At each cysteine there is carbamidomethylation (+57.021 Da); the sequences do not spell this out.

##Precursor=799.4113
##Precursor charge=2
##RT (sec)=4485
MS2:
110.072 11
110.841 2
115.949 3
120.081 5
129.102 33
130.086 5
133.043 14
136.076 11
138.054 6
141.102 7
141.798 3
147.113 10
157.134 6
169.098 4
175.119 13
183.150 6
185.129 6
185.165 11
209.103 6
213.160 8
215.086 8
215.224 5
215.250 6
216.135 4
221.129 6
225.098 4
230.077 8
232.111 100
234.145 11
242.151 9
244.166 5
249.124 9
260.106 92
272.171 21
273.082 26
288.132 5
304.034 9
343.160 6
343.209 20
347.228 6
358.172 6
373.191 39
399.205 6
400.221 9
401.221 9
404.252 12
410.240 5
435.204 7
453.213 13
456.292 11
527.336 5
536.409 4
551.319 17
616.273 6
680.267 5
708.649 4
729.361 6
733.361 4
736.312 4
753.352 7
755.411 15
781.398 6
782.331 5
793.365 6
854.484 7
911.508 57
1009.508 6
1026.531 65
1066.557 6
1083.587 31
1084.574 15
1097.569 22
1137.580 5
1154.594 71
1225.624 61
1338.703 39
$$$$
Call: CVLAGADGVNNAIAPR [0.99]
Modified residues: only the fixed ones; Molecular formula: C66H112N22O22S; Calculated mass: 1596.8042 Da; Share of listed intensity explained: 63%; Bond coverage: 12 of 15; From protein: Outer membrane protein (HCBAA847_0796, A0AAI8MLX4); Residues: 207-222; Neutral mass: 1596.808 Da; Residues whose order the peaks leave open: C1-V2, N10-A12
Ion assignments: a2 232.111, b2 260.106, y12 1154.594, y10 1026.531, y13 1225.624, y9 911.508, b3 373.191, y14 1338.703, y11 1097.569, y2 272.171, y3 343.209, y7 755.411, a1 133.043, y1 175.119, internal-VL-CO 185.165, y4 456.292, internal-LAG 242.151, internal-VL 213.160, internal-AP-CO 141.102, y8 854.484, internal-LA 185.129, internal-ADGV 343.160, internal-LA-CO 157.134, y10-NH3 1009.508, internal-AP 169.098

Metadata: The specimen is from Helicobacter cinaedi CCUG 18818 = ATCC BAA-847. Proteolysis: trypsin. Analysis was carried out on Q Exactive HF.